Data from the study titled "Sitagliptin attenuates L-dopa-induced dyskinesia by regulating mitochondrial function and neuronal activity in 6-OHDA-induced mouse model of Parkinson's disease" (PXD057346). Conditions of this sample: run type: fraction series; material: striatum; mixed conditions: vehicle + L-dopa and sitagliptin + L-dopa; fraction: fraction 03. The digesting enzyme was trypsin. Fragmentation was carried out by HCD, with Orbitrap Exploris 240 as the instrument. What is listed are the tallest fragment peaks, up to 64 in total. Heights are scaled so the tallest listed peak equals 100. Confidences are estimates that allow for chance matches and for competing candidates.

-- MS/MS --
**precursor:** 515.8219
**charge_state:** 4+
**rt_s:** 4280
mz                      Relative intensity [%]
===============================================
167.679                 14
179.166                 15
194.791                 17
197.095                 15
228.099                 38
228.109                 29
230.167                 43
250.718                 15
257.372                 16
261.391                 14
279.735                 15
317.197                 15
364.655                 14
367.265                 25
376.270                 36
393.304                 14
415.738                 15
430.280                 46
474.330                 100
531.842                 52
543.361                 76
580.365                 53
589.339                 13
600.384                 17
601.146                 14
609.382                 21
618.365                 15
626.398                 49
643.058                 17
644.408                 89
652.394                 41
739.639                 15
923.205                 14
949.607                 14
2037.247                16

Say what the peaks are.
230.167,whole tag
317.197,b1
367.265,y2++
376.270,y1
430.280,b2
474.330,y4++
531.842,y5++
543.361,b3
580.365,y6++
626.398,b4-H2O
644.408,b4
652.394,y8++

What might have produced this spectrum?
(+229.16)-SLLTLSGPDTLK(+229.16)K(+229.16) (99%)

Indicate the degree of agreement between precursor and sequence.
m/z (calc) = 515.8288; error = -13.4 ppm.

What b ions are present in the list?
b1, b2, b3 and b4.

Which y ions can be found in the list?
y1, y2, y4, y5, y6 and y8.